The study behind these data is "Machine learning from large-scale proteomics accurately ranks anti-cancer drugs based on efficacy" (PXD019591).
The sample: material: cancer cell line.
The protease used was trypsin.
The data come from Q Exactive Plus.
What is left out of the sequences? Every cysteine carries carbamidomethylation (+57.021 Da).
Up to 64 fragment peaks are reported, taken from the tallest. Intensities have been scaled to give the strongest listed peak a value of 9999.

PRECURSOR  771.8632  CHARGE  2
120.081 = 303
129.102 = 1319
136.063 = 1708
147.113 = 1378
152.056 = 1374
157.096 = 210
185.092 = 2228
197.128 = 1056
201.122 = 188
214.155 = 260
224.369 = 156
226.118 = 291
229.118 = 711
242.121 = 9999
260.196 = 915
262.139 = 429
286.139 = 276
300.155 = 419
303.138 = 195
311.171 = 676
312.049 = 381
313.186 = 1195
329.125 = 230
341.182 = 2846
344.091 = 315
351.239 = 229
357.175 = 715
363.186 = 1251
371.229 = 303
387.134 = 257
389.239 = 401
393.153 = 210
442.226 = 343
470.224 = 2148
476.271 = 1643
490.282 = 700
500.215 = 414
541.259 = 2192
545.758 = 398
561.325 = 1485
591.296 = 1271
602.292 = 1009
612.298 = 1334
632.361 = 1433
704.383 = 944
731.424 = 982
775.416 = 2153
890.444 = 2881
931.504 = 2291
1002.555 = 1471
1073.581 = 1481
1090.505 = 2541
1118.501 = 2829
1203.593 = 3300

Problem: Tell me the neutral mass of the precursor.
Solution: 1541.712 Da, i.e. (m/z − 1.00728) × 2.

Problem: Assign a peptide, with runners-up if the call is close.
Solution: GALLS(+79.97)MDALDLTDK
Confidence in the match: firm
Alternative assignments: none

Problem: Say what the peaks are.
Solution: {"y1-H2O+": 129.10, "y1+": 147.11, "a3+": 214.16, "y2+": 262.14, "internal-DAL": 300.16, "y3+": 363.19, "y4+": 476.27, "y10-H3PO4++": 545.76, "y5+": 591.30, "y6+": 704.38, "y7+": 775.42, "y8+": 890.44, "y10-H3PO4+": 1090.51, "y11-H3PO4+": 1203.59}

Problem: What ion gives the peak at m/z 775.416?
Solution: m/z 775.416 is assigned as y7+, that is, the last 7 residues (ALDLTDK), charge 1+.

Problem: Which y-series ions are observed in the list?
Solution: y1, y2, y3, y4, y5, y6, y7 and y8.

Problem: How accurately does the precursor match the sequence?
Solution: That is an error of +4.5 ppm, since the calculated m/z is 771.8597.